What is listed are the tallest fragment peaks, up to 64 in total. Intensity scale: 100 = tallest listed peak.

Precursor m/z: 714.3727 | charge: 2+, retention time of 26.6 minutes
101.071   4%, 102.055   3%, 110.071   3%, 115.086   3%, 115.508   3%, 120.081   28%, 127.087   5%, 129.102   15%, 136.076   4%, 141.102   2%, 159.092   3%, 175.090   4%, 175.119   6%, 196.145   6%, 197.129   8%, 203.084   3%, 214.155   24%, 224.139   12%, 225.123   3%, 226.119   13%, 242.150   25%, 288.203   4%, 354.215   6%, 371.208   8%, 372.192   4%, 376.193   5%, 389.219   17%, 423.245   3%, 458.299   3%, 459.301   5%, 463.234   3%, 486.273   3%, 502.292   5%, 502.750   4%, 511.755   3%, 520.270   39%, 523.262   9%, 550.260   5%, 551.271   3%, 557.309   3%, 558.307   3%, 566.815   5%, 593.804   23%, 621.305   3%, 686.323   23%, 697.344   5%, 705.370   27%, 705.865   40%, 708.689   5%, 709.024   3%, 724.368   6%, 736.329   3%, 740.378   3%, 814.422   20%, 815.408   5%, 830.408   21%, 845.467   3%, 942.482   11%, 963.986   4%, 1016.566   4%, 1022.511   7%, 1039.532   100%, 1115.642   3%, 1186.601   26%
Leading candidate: QLFPQKYFSNR - 0.90
PTMs: none
Formula: C67H98N18O17
Calculated mass: 1426.7357 Da
Bond coverage: 8 of 10
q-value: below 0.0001
From protein: Rad50/SbcC-type AAA domain-containing protein (Amuc_0328, B2UMW2)
Residues: 80-90
Measured neutral mass: 1426.731 Da
Explained peaks:
175.119 → y1
376.193 → y3
523.262 → y4
686.323 → y5
814.422 → y6
942.482 → y7
1039.532 → y8
520.270 → y8²⁺
1186.601 → y9
593.804 → y9²⁺
242.150 → b2
389.219 → b3
486.273 → b4
463.234 → y7-NH3²⁺
1022.511 → y8-NH3
511.755 → y8-NH3²⁺
224.139 → b2-H2O
225.123 → b2-NH3
371.208 → b3-H2O
372.192 → b3-NH3
101.071 → a1
214.155 → a2
705.370 → precursor-H2O²⁺
705.865 → precursor-NH3²⁺
226.119 → internal-PQ
354.215 → internal-PQK
120.081 → imm. F
136.076 → imm. Y

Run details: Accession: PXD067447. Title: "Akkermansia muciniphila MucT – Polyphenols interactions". Sample origin: Akkermansia muciniphila ATCC BAA-835. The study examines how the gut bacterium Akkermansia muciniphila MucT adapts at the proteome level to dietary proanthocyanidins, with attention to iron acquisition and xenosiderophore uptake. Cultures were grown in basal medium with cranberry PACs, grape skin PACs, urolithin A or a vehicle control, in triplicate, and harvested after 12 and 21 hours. Sample details: strain: MucT (ATCC BAA-835); material: cells; medium: basal medium; treatment: vehicle control; time: 21 h. Cleaved with trypsin. Recorded with HCD fragmentation (instrument: Orbitrap Exploris 480).